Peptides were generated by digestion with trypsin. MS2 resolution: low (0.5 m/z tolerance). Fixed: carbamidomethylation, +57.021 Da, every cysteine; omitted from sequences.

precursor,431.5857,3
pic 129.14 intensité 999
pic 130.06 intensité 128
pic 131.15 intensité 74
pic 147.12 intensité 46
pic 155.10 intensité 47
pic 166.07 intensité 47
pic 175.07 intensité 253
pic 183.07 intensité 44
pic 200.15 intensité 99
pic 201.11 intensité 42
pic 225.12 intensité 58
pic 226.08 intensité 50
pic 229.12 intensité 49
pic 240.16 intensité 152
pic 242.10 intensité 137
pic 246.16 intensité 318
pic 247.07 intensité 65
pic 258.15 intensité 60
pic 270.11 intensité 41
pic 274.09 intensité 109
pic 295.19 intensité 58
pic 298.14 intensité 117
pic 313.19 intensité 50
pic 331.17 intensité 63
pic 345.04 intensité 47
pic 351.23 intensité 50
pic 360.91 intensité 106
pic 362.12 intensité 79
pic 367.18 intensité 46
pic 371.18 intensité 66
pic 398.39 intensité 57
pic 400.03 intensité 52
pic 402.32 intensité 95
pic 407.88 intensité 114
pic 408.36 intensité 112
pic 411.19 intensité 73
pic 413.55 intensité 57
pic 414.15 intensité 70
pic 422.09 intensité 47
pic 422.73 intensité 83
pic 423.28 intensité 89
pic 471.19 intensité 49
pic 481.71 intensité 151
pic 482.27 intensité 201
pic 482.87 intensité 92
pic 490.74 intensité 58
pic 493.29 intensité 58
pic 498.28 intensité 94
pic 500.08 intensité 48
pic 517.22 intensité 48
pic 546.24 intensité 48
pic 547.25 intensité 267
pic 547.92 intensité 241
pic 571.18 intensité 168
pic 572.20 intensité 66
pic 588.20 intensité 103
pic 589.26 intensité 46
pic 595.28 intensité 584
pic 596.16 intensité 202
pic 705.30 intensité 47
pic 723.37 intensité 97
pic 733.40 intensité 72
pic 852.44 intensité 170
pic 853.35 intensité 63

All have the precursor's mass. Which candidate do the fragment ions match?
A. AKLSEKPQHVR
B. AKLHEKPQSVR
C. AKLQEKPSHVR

Candidate C, AKLQEKPSHVR.

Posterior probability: 99%
Fragment matches: 595.28 is y(5), 547.25 is y(9)^2+, 175.07 is y(1), 596.16 is y(5) isotope, 852.44 is y(7), 481.71 is y(8)-H2O^2+, 242.10 is y(6)^3+, 298.14 is y(5)^2+, 407.88 is y(10)^3+, 274.09 is y(2), 200.15 is b(2), 723.37 is y(6), 498.28 is y(4), 423.28 is b(4)-H2O, 411.19 is y(3), 853.35 is y(7) isotope, 295.19 is b(3)-H2O, 490.74 is y(8)^2+, 398.39 is b(7)^2+, 313.19 is b(3), 183.07 is b(2)-NH3